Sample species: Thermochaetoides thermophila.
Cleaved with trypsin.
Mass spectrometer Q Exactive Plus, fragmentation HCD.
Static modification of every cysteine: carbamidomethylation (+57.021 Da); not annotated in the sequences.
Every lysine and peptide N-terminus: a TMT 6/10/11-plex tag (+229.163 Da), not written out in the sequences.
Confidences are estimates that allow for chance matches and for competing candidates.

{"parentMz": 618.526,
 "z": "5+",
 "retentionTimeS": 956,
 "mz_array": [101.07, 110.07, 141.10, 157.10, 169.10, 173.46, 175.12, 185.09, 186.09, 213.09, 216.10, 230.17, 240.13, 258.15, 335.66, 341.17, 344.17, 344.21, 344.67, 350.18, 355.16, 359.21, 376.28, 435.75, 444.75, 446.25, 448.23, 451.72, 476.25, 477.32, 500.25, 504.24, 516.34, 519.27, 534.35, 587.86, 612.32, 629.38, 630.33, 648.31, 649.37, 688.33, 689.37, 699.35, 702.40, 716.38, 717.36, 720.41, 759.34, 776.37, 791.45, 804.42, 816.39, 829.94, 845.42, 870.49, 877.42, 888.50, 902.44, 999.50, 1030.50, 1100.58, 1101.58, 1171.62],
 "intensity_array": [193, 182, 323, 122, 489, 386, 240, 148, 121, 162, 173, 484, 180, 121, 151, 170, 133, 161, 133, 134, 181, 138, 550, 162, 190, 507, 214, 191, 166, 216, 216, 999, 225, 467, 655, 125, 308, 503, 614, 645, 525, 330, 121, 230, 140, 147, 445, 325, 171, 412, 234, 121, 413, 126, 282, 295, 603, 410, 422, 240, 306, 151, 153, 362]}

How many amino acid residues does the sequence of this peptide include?
Peptide length = 25 residues.

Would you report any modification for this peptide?
Yes. On the peptide: deamidation on N22.

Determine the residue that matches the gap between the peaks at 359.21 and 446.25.
Delta = 87.04; match: serine (S) (residue mass 87.03).

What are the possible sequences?
ESPSSQGQPSSKPDTSAAPAAN[+0.9840]GTK (0.99)

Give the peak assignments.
[(101.07, "Q immonium"), (141.10, "internal AP-CO"), (157.10, "internal SP-CO"), (169.10, "internal AP"), (185.09, "internal SP"), (186.09, "internal QG"), (213.09, "internal PD"), (216.10, "internal SQ"), (230.17, "whole tag"), (240.13, "internal AAP"), (355.16, "internal PAAN[+0.9840]"), (359.21, "b1+"), (376.28, "y1+"), (435.75, "y7-H2O++"), (444.75, "y7++"), (446.25, "b2+"), (477.32, "y2+"), (516.34, "y3-H2O+"), (534.35, "y3+"), (612.32, "b4-H2O+"), (629.38, "internal PSSK"), (630.33, "b4+"), (649.37, "y4+"), (689.37, "a5+"), (699.35, "b5-H2O+"), (702.40, "y5-H2O+"), (717.36, "b5+"), (720.41, "y5+"), (791.45, "y6+"), (829.94, "b12++"), (845.42, "b6+"), (870.49, "y7-H2O+"), (888.50, "y7+"), (902.44, "b7+"), (1030.50, "b8+"), (1100.58, "y10-NH3+"), (1101.58, "y10-NH3+ isotope")]

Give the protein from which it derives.
Uncharacterized protein (CTHT_0055160, G0SBX7, Chaetomium thermophilum), residues 122 to 146.

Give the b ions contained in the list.
b1, b2, b4, b5, b6, b7, b8 and b12.